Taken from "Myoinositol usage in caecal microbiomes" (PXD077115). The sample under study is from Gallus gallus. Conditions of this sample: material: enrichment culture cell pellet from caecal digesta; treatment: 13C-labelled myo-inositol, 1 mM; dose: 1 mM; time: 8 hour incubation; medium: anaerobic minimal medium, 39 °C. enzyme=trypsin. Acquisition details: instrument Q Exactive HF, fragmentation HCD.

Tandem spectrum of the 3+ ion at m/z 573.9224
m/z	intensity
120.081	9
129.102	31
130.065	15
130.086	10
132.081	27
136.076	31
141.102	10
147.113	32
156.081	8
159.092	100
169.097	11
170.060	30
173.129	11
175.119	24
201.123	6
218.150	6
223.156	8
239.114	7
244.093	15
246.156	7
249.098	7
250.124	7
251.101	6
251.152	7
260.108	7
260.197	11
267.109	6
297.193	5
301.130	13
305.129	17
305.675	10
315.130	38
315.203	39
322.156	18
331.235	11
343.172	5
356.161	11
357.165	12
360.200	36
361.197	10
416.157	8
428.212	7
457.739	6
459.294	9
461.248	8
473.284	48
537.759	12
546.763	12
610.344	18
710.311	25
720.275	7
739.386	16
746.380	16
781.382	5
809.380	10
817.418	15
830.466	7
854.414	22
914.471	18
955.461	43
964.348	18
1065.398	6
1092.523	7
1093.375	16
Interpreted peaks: 175.12 is y1 +R; 246.16 is y2 +A; 360.20 is y3 +N; 473.28 is y4 +I; 610.34 is y5 +H; 305.68 is y5²⁺; 739.39 is y6 +E; 854.41 is y7 +D; 955.46 is y8 +T; 1092.52 is y9 +H; 546.76 is y9²⁺; 343.17 is y3-NH3; 537.76 is y9-H2O²⁺; 322.16 is a2; 223.16 is internal HI-CO; 239.11 is internal HT; 249.10 is internal EH-H2O; 251.15 is internal HI; 267.11 is internal EH; 301.13 is internal YH; 416.16 is internal DYH; 136.08 is imm. Y; 159.09 is imm. W
Call: WYDYHTDEHINAR
Confidence in the match: 0.99
Other contenders: none
Modified residues: none
Calculated mass: 1718.7437 Da
Error: +1.0 ppm
Intensity explained: 45%
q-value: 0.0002
Source protein: alpha-glucosidase (SI, A0A8V0X7U5)
Organism: Gallus gallus
Neutral mass: 1718.745 Da